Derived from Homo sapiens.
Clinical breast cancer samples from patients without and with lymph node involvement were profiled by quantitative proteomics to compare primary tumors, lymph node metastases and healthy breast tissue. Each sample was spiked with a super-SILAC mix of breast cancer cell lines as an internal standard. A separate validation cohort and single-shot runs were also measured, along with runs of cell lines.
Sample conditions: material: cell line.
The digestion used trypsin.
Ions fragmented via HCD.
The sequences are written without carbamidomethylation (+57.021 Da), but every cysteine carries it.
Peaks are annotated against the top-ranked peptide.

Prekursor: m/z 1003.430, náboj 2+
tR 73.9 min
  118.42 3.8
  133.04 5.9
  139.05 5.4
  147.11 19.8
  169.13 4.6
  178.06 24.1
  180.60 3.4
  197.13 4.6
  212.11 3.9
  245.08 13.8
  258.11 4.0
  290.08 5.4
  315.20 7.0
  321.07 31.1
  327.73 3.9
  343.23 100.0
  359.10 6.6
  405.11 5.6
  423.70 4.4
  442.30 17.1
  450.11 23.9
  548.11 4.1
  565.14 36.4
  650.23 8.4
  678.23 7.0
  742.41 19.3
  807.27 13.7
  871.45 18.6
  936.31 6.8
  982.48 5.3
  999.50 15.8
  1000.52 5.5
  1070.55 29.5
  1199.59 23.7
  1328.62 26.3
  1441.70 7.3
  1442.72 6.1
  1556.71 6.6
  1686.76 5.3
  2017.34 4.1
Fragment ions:
- y1 +K, 147.11
- y3 +PV, 343.23
- y4 +V, 442.30
- y7 +GQD, 742.41
- y8 +E, 871.45
- y9 +Q, 999.50
- y10 +A, 1070.55
- y11 +E, 1199.59
- y12 +E, 1328.62
- y13 +L, 1441.70
- y14 +D, 1556.71
- b2 +CC, 321.07
- b3 +E, 450.11
- b4 +D, 565.14
- b5 +L, 678.23
- b6 +E, 807.27
- b7 +E, 936.31
- y9-NH3, 982.48
- a1, 133.04
- a5, 650.23
- internal VP-CO, 169.13
- internal VP, 197.13
- internal ED, 245.08
- internal CE, 290.08
- internal CED, 405.11
Peptide: CCEDLEEAQEGQDVPVK
Reliability: confident, 99%
PTMs: only the fixed ones
Formula: C80H128N22O34S2
Matched intensity: 83%
Bond coverage: 12 of 16
From protein: Sodium-dependent phosphate transport protein 2B (SLC34A2, O95436)
Precursor neutral mass: 2004.845 Da
Residues whose order the peaks leave open: G11-D13, P15-V16